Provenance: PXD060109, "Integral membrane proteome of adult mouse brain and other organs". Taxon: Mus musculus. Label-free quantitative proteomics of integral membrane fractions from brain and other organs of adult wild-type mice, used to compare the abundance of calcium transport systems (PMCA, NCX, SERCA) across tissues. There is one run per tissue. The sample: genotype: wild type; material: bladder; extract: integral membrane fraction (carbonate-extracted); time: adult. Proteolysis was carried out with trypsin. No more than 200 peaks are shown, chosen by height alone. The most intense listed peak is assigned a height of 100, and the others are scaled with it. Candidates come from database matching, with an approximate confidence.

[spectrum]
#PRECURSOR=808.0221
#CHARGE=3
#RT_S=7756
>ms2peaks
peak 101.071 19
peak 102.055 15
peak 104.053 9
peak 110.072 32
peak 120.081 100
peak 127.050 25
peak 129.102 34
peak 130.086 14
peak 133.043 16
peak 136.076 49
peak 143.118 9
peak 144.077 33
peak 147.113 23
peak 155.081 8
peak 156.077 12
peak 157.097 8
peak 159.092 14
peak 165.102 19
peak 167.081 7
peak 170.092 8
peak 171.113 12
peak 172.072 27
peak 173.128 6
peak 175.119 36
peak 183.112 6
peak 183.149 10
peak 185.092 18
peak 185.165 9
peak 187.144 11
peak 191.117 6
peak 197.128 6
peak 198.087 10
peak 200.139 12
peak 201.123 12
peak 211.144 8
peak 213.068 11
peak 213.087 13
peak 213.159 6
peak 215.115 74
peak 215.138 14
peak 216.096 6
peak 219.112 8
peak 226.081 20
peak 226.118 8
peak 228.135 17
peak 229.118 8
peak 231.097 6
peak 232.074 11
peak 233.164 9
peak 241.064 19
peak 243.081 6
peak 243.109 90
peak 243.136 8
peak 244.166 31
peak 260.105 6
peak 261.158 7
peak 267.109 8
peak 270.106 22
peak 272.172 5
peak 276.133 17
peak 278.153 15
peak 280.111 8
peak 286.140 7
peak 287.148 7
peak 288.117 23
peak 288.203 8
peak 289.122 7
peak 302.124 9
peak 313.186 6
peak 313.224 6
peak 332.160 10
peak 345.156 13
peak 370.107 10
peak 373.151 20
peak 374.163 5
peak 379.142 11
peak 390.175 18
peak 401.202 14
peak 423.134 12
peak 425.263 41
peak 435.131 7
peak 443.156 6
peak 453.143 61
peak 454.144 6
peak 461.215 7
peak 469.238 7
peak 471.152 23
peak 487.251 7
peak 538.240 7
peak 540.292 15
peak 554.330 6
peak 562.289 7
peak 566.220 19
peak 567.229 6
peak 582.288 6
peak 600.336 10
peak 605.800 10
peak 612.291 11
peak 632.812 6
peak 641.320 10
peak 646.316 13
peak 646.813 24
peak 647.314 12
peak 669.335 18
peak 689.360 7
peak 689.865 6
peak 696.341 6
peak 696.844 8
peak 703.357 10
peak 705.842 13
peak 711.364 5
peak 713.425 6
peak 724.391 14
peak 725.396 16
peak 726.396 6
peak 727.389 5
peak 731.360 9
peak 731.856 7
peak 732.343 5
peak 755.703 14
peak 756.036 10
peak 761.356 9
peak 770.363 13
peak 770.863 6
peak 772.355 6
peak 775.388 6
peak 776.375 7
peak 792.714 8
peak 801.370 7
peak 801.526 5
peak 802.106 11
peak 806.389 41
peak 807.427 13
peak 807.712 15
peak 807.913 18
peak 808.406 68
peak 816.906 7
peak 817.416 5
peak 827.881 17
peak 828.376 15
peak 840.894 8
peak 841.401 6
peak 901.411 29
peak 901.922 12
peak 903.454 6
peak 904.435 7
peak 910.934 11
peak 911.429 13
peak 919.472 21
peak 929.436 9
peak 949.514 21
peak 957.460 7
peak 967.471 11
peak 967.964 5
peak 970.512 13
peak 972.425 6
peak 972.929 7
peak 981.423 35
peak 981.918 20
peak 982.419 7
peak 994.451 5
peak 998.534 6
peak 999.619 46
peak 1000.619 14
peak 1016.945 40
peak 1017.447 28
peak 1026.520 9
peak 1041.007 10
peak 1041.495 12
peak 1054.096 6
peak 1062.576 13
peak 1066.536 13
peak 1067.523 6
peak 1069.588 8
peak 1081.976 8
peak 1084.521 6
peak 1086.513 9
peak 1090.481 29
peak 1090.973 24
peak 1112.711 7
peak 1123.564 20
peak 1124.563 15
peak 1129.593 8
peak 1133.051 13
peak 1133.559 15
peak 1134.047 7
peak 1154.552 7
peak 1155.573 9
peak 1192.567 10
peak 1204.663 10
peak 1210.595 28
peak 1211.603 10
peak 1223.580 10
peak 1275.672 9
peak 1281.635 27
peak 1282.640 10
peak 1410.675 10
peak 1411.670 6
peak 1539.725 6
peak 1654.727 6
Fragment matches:
120.081	F immonium
243.109	b2
215.115	a2
806.389	y6
425.263	y3
1016.945	y17++
175.119	y1
981.423	y16++
144.077	a1
110.072	H immonium
1090.481	y18++
901.411	y15++
1017.447	y17++ M+1
1210.595	y10
172.072	b1
1281.635	y11
1090.973	y18++ M+1
288.117	int. EAS
919.472	y7
1123.564	y9
981.918	y16++ M+1
226.081	b2-NH3
373.151	b3-NH3
669.335	y5
390.175	b3
827.881	y14++
133.043	C(cam) immonium
1124.563	y9 M+1
828.376	y14++ M+1
102.055	E immonium
540.292	y4
770.363	y13++
705.842	y12++
1066.536	y8
423.134	int. C(cam)FD
232.074	int. AC(cam)
379.142	int. FAC(cam)
1410.675	y12
1211.603	y10 M+1
605.800	y10++
1282.640	y11 M+1
198.087	int. ASG-H2O
641.320	y11++
761.356	y13-H2O++
233.164	int. FI-CO
288.203	y2
219.112	int. AF
267.109	int. HE
261.158	int. FI
972.929	y16-H2O++ M+1
289.122	int. EAS M+1
982.419	y16++ M+2
562.289	y9++
461.215	b4
191.117	int. AF-CO
1539.725	y13
632.812	y11-NH3++
972.425	y16-H2O++
216.096	int. ASG
1411.670	y12 M+1
770.863	y13++ M+1
Proposed sequence: (cam)-NAFAC(cam)FDEEASGFIHEDHLR
Estimated probability: 0.85
PTMs: carbamidomethylation on the N-terminus and carbamidomethylation on C5
Theoretical neutral mass: 2421.0444 Da
Matched intensity: 43%
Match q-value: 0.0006
From protein: Myosin regulatory light polypeptide 9 (Myl9, Q9CQ19)
Position in protein: 105-124
Measured neutral mass: 2421.044 Da